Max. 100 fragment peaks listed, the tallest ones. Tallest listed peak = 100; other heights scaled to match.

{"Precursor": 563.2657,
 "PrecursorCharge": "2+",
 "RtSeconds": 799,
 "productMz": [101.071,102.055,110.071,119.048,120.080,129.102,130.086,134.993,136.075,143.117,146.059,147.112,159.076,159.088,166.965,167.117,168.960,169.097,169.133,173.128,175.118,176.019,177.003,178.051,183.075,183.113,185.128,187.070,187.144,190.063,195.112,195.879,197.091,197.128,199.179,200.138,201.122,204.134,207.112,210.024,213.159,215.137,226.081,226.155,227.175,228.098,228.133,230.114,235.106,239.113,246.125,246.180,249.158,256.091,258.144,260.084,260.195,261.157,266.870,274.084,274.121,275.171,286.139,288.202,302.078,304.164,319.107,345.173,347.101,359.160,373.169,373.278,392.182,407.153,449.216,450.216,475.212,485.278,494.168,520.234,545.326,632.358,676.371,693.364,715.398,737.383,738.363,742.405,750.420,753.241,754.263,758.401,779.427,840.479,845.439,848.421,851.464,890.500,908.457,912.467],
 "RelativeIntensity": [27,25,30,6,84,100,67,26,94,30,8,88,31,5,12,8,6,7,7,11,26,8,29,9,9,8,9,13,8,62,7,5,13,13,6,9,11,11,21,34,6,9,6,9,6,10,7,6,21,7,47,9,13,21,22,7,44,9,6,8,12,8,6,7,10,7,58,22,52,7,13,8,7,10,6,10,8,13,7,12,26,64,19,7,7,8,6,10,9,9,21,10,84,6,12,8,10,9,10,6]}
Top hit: [Carbamidomethyl]-C[Carbamidomethyl]EFSGDILK
Confidence in the match: more likely than not, 75%
Lower-ranked matches: C[Carbamidomethyl]E[Carbamidomethyl]FSGDILK, less likely, 15%
Positional isomers that this scan does not fully resolve.
Organism: Dictyostelium discoideum
Measured neutral mass: 1124.517 Da
Fragment assignments (first sequence): 129.102 y1-H2O, 147.112 y1, 779.427 y7, 120.080 imm F, 130.086 y1-NH3, 632.358 y6, 190.063 a1, 319.107 a2, 347.101 b2, 260.195 y2, 545.326 y5, 102.055 imm E, 373.169 int(SGDI), 407.153 int(FSGD), 908.457 y8, 753.241 b6, 373.278 y3, 494.168 b3, 260.084 int(SGD), 286.139 int(GDI)

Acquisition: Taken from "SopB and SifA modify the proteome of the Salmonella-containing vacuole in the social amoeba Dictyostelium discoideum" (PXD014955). The study covers Dictyostelium discoideum and Salmonella enterica subsp. enterica serovar Typhimurium str. 14028S. Sample details: fraction: gel slice 5. Peptides were produced with trypsin as the protease. Fragmentation: HCD; instrument: Q Exactive.